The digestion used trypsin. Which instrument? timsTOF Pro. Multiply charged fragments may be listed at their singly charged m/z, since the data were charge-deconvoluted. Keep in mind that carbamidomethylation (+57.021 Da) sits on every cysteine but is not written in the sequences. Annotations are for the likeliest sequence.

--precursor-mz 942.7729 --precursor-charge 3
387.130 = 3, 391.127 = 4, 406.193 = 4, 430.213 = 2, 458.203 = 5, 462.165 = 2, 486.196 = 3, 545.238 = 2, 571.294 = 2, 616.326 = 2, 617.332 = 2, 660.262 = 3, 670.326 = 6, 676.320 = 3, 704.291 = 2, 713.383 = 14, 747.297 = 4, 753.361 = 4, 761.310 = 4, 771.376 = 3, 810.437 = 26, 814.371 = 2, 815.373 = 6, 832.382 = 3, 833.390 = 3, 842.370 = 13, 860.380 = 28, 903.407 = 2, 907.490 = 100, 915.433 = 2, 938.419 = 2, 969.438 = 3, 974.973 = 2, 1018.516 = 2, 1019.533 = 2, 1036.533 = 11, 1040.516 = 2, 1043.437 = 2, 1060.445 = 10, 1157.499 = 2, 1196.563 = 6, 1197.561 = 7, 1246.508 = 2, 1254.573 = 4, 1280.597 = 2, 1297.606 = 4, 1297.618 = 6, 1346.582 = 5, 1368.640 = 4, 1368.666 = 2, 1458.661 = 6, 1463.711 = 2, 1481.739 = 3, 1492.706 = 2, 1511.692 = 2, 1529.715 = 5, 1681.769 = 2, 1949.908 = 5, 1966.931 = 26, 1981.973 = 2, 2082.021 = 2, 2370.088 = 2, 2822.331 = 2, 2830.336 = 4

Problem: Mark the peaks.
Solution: 406.19 is y4, 616.33 is y6, 713.38 is y7, 810.44 is y8, 907.49 is y9, 1036.53 is y10, 1196.56 is y11, 1297.61 is y12, 1368.64 is y13, 1481.74 is y14, 1966.93 is y18, 1040.52 is y19++, 458.20 is b4, 545.24 is b5, 660.26 is b6, 747.30 is b7, 860.38 is b8, 1246.51 is b11, 1458.66 is b13, 1529.72 is b14, 1018.52 is y10-H2O, 1280.60 is y12-NH3, 676.32 is y13-NH3++, 1463.71 is y14-H2O, 1949.91 is y18-NH3, 974.97 is y18-H2O++, 842.37 is b8-H2O, 1511.69 is b14-H2O, 832.38 is a8, 391.13 is internal-TCE, 462.17 is internal-ATCE, 670.33 is internal-PECVIA, 1197.56 is y11 M+1

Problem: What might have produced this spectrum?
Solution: GVDWSDSLPECVIATCEPPPPISN(+0.98)GK, strong

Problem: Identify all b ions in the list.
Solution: b4, b5, b6, b7, b8, b11, b13 and b14.

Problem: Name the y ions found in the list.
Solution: y4, y6, y7, y8, y9, y10, y11, y12, y13, y14, y18 and y19.